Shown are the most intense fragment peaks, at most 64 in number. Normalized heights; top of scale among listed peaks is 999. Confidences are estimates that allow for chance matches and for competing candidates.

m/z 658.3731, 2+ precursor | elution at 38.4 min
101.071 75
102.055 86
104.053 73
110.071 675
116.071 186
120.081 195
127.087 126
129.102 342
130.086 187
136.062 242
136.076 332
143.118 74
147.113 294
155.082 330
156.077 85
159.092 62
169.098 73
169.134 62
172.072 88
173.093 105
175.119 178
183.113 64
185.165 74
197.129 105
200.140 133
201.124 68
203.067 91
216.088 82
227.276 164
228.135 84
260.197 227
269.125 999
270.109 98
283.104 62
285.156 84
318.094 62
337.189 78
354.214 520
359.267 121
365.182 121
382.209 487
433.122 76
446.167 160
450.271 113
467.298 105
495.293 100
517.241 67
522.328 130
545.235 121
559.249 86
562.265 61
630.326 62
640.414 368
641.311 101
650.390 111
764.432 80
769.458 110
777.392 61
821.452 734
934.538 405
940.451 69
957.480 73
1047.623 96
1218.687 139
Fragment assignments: 147.113 y(1) +K, 260.197 y(2) +L, 359.267 y(3) +V, 522.328 y(4) +Y, 650.390 y(6) +GA, 764.432 y(7) +N, 821.452 y(8) +G, 934.538 y(9) +I, 1047.623 y(10) +L, 1218.687 y(12) +GN, 155.082 b(2) +PG, 269.125 b(3) +N, 382.209 b(4) +L, 495.293 b(5) +I, 957.480 b(10), 129.102 y(1)-H2O, 130.086 y(1)-NH3, 365.182 b(4)-NH3, 777.392 b(9)-NH3, 940.451 b(10)-NH3, 127.087 a(2), 354.214 a(4), 467.298 a(5), 172.072 internal-GN, 200.140 internal-NL-CO, 228.135 internal-NL, 285.156 internal-GNL, 136.076 imm. Y
Leading candidate: PGNLIGNGAYVLK
Confidence: confident
Modified residues: none | Molecular formula: C60H98N16O17 | Calculated mass: 1314.7296 Da | Intensity explained: 60% | Neutral mass: 1314.732 Da | Stretches of unproven order: G8-A9

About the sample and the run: Digestion: trypsin. Note that fragmentation was by HCD.